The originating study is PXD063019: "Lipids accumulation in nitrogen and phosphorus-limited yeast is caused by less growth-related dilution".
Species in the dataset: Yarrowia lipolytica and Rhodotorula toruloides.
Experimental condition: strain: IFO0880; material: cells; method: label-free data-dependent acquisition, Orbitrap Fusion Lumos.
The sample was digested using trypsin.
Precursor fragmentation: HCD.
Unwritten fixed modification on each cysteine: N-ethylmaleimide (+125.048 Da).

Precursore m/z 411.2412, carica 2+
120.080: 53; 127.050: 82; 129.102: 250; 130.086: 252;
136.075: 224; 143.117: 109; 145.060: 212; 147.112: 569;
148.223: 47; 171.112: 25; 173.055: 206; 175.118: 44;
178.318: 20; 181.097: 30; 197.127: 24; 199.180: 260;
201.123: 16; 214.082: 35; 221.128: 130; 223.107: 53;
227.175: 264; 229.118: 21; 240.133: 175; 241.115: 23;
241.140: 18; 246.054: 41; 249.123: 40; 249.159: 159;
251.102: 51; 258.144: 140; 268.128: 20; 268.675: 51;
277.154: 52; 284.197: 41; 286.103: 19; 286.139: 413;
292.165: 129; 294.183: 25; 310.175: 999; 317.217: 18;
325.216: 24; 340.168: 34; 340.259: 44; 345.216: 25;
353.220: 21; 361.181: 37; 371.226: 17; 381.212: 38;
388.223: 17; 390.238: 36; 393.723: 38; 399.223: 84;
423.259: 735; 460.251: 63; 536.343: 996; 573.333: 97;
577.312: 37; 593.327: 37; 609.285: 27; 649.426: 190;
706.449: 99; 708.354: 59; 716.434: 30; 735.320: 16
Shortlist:
  DGLILYK | very strong
Calculated mass: 820.4695 Da
Explained intensity: 82%
Backbone bonds with an ion: 6 of 6
Protein: Eukaryotic translation initiation factor 3 subunit A (TIF32, A0A511K8Y7)
Location: 46-52
Protein's organism: Rhodotorula toruloides
Fragment matches: y(1)-H2O = 129.102, y(1)-NH3 = 130.086, imm. Y = 136.075, int GL-CO = 143.117, a(2) = 145.060, y(1) = 147.112, int GL = 171.112, b(2) = 173.055, int LI-CO = 199.180, int LI = 227.175, int LY-CO = 249.159, a(3) = 258.144, b(3)-H2O = 268.128, y(4)^2 = 268.675, int LY = 277.154, int GLI = 284.197, b(3) = 286.139, y(2)-H2O = 292.165, y(2) = 310.175, y(5)^2 = 325.216, int LIL = 340.259, y(6)-NH3^2 = 345.216, a(4) = 371.226, b(4)-H2O = 381.212, int ILY = 390.238, b(4) = 399.223, y(3) = 423.259, y(4) = 536.343, y(5) = 649.426, y(6) = 706.449